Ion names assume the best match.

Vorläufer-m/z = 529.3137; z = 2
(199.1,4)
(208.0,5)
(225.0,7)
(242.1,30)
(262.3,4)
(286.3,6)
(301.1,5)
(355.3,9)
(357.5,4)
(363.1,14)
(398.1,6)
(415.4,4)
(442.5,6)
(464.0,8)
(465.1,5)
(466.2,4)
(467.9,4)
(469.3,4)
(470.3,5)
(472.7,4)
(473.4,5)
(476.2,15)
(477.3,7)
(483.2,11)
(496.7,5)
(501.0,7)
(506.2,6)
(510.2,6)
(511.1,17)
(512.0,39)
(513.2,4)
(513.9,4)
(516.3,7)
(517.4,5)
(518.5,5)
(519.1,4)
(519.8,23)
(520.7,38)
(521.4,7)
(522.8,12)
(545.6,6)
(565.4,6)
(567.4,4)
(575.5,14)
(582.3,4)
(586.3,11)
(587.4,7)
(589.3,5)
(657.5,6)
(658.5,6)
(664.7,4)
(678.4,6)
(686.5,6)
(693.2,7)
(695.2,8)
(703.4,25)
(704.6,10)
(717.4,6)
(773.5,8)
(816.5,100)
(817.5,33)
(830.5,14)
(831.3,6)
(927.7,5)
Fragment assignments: 225.0 (b2-NH3+), 242.1 (b2+), 262.3 (y2+), 355.3 (b3+), 363.1 (y3+), 476.2 (y4+), 483.2 (b4+), 520.7 (precursor-H2O++), 565.4 (b5-NH3+), 575.5 (y5+), 582.3 (b5+), 678.4 (b6-NH3+), 703.4 (y6+), 704.6 (y6+ M+1), 816.5 (y7+), 817.5 (y7+ M+1)
Interpretation: LQLQVLTDK
Conf.: 99%
Elemental formula: C47H84N12O15; Matched intensity: 49%; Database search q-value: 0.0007; Protein: E3 ubiquitin-protein ligase RFWD3 (RFWD3, Q6PCD5); Organism: Homo sapiens; Observed mass: 1056.613 Da; Order taken from the database: L1-Q2, D8-K9

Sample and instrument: Sample: Homo sapiens. Enzymatic digestion was performed using trypsin. MS2 spectra: CID, acquired on LTQ Orbitrap Velos. Fragment tolerance: 0.5 m/z.